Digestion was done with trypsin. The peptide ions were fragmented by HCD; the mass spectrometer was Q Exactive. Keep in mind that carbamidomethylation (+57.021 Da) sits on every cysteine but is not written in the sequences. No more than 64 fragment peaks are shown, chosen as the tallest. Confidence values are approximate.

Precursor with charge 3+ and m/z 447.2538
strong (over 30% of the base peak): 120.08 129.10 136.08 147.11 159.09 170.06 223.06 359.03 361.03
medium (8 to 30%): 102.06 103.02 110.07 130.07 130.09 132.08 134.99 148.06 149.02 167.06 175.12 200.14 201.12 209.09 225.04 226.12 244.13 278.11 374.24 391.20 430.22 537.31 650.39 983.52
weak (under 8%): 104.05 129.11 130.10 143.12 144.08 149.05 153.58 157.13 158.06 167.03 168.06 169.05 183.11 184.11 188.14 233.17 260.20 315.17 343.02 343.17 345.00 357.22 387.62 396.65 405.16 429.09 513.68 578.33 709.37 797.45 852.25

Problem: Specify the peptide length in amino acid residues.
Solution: 10 residues.

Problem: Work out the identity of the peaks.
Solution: {"129.10": "y_1-H2O", "120.08": "immonium F", "159.09": "immonium W", "147.11": "y_1", "136.08": "immonium Y", "130.09": "y_1-NH3", "537.31": "y_4", "391.20": "LYN internal", "983.52": "y_7", "374.24": "y_3", "650.39": "y_5", "201.12": "a_2", "260.20": "y_2", "797.45": "y_6", "357.22": "b_3"}

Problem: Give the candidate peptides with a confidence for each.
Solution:
1) IDKWFLYNIK 99%

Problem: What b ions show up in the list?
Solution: b3.

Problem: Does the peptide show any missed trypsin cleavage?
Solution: Yes; the enzyme missed 1, after K3.

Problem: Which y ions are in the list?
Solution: y1, y2, y3, y4, y5, y6 and y7.

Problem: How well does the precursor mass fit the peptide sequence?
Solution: Expected m/z 447.2518; deviation +4.4 ppm.